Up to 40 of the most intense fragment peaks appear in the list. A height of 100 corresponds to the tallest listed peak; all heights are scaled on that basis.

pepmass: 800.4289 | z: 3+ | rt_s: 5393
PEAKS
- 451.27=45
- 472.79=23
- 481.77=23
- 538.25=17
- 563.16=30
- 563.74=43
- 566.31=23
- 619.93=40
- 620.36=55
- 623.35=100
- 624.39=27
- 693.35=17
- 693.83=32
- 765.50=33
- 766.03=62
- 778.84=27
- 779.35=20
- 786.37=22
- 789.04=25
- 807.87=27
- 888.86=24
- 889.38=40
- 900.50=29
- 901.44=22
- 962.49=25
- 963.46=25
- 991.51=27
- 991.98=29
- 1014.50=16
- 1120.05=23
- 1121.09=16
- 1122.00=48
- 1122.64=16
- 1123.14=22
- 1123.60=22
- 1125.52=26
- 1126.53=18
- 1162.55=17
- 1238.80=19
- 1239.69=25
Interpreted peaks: {"y3": 623.35, "y1": 451.27, "b8^2": 563.74, "b9^2": 619.93, "b14^2": 889.38, "b10^2": 693.83, "y6": 900.50, "y3+i": 624.39, "b13^2": 807.87, "b12^2": 778.84, "b8": 1125.52, "b7": 962.49, "b7^2": 481.77, "y2": 566.31, "y4": 786.37, "b9": 1238.80, "b8+i": 1126.53, "y7": 1014.50}
Putative peptide: (tmtpro)-TDAGLTVYIFNGGYGDK(tmtpro) (confident)
Modified residues: a TMTpro tag on the N-terminus and a TMTpro tag on K17
Molecular formula: C97[13C]14H169N21[15N]4O33
Bonds covered: 10 of 16
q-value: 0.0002
Protein match: Sugar ABC transporter sugar-binding protein (KY5_6173, A0A291QHK6)
Protein's organism: Streptomyces formicae

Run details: The sample was prepared from Streptomyces formicae. Sample conditions: material: whole-cell biomass; medium: SFM agar; time: 5 days growth. The digestion used trypsin. Instrument used: Orbitrap Eclipse. Fragmentation used: CID. MS2 resolution: low (0.5 m/z tolerance).